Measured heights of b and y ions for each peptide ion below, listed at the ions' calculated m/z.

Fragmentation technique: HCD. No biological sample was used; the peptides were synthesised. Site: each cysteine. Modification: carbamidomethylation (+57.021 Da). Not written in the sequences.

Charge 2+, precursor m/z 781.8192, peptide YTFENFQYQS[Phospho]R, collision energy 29
175.119;35% = y1
265.118;100% = b2
633.239;75% = y4
908.366;70% = y6
1022.409;91% = y7
1151.452;40% = y8
1298.520;40% = y9

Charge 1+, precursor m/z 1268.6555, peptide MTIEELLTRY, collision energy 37
182.081;29% = y1
233.095;81% = b2
346.180;31% = b3
475.222;87% = b4
552.314;26% = y4
604.265;100% = b5
665.398;85% = y5
717.349;48% = b6
794.441;51% = y6
1087.582;78% = b9

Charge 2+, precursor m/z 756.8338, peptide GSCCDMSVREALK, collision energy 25
147.113;74% = y1
260.197;41% = y2
305.091;10% = b3
331.234;14% = y3
460.277;9% = y4
580.149;29% = b5
604.792;13% = y10^2
616.378;35% = y5
627.239;12% = b11^2
683.781;12% = b12^2
684.807;86% = y11^2
711.190;10% = b6
715.446;12% = y6
728.323;31% = y12^2
802.478;39% = y7
933.519;65% = y8
1048.546;29% = y9
1182.434;30% = b10
1208.576;28% = y10
1253.471;32% = b11
1366.555;100% = b12